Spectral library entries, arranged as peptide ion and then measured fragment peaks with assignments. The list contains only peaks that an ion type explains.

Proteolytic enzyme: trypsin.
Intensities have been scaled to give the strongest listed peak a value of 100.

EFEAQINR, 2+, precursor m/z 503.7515
120.081 85 imm. F
173.093 12 EA-CO internal
175.119 69 y1+
183.077 11 EA-H2O internal
200.103 17 AQ internal
201.087 11 EA internal
249.123 93 a2+
259.108 47 b2-H2O+
272.136 31 y2-NH3+
277.119 13 b2+
289.162 51 y2+
388.150 27 b3-H2O+
402.247 60 y3+
513.277 22 y4-NH3+
530.304 60 y4+
584.313 14 y5-NH3+
601.341 100 y5+
712.372 17 y6-H2O+
730.385 73 y6+
Match confidence: 99%

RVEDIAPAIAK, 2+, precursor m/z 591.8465
129.102 69 y1-H2O+
130.086 45 y1-NH3+
147.113 41 y1+
169.097 19 AP internal
200.140 14 y2-H2O+
201.124 11 y2-NH3+
218.150 85 y2+
331.234 13 y3+
342.688 12 b6++
391.213 17 b7++
500.245 30 b4+
613.326 22 b5+
684.366 100 b6+
824.463 27 a8+
852.456 100 b8+
937.547 41 a9+
965.543 29 b9+
1008.577 23 y10-H2O+
1036.582 13 b10+
Match confidence: 99%

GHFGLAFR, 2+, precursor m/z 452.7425
120.081 23 imm. F
143.118 6 GL-CO internal
158.092 11 y1-NH3+
167.093 51 a2+
171.113 10 GL internal
175.119 37 y1+
191.118 5 AF-CO internal
195.088 100 b2+
219.114 5 AF internal
242.150 5 GLA internal
257.140 5 HF-CO internal
285.135 4 HF internal
305.161 11 y2-NH3+
318.183 7 FGL internal
324.146 9 b3-H2O+
342.156 11 b3+
376.199 8 y3-NH3+
389.217 4 FGLA internal
393.224 4 y3+
424.233 6 y7++
506.311 4 y4+
563.331 41 y5+
693.378 4 y6-NH3+
710.397 68 y6+
Match confidence: 99%